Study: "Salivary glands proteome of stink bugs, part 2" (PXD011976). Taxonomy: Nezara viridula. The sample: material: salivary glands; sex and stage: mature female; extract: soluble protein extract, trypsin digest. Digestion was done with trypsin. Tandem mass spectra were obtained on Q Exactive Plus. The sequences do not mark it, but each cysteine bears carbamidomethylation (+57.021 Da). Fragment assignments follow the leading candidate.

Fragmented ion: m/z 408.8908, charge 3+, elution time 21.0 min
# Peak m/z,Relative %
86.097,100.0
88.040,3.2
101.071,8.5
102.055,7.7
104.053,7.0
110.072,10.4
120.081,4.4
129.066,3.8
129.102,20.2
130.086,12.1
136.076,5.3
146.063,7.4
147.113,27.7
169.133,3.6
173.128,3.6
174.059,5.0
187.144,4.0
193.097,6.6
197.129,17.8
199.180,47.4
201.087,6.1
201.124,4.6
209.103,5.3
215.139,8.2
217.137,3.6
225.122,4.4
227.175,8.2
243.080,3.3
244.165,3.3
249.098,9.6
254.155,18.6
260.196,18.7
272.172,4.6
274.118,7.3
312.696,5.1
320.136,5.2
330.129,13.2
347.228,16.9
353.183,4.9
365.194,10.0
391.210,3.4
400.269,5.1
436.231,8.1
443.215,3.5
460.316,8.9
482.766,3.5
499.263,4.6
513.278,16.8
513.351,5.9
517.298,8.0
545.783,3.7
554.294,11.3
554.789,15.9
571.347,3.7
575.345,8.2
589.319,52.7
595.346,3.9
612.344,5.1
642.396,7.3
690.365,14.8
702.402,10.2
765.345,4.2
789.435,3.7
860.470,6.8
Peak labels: 86.097 (imm(L/I)), 147.113 (y1), 129.102 (y1-18), 260.196 (y2), 347.228 (y3), 554.789 (y10-17^2), 690.365 (y6), 330.129 (internal-VDD), 130.086 (y1-17), 554.294 (y10-18^2), 110.072 (imm(H)), 365.194 (b3), 460.316 (y4), 101.071 (imm(Q)), 575.345 (y5), 436.231 (b4), 860.470 (y8), 209.103 (internal-HA), 201.124 (internal-LS), 499.263 (y9^2), 765.345 (b7), 789.435 (y7), 173.128 (internal-LS-28), 443.215 (internal-VDDL), 88.040 (imm(D))
First choice: VQHAVDDLSLK
Match confidence: 99%
Alternatives: none found
Modifications: none
Elemental formula: C53H89N15O18
Precursor mass error: -0.4 ppm
Explained intensity: 50%
Bond coverage: 9 of 10
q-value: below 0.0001
Protein match: Dynein heavy chain, cytoplasmic (NEZAVI_LOCUS2277, A0A9P0DZZ6)
Position in protein: 887-897